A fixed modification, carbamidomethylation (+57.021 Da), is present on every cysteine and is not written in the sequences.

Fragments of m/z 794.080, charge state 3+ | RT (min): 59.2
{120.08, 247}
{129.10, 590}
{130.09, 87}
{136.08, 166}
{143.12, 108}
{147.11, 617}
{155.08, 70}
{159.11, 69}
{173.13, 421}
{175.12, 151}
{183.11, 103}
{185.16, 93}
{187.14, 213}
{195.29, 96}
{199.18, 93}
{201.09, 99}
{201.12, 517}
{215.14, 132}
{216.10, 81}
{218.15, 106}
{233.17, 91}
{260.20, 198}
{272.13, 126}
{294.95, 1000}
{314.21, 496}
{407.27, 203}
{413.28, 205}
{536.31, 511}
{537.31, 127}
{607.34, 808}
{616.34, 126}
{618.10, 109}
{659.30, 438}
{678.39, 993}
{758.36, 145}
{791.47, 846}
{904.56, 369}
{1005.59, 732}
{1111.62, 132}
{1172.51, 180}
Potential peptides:
#1 KSQDAEVGDGTTSVTLLAAEFLK [0.99]
Modifications: none | Molecular formula: C103H170N26O38 | Share of listed intensity explained: 77% | Bonds covered: 11 of 22 | Precursor neutral mass: 2379.218 Da | Stretches of unproven order: K1-E6, G8-V14
Peak identities: imm(F) (120.08), y1-H2O (129.10), y1-NH3 (130.09), y1 (147.11), int(VT-CO) (173.13), int(VT-H2O) (183.11), int(TL-CO) (187.14), int(AE) (201.09), int(VT) (201.12), int(TL) (215.14), int(SQ) (216.10), y2 (260.20), int(VGD) (272.13), int(VTL) (314.21), y3 (407.27), y4 (536.31), y5 (607.34), b6 (659.30), y6 (678.39), b7 (758.36), y7 (791.47), y8 (904.56), y9 (1005.59), b12-NH3 (1172.51)

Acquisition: Derived from Homo sapiens. Fragmented using HCD.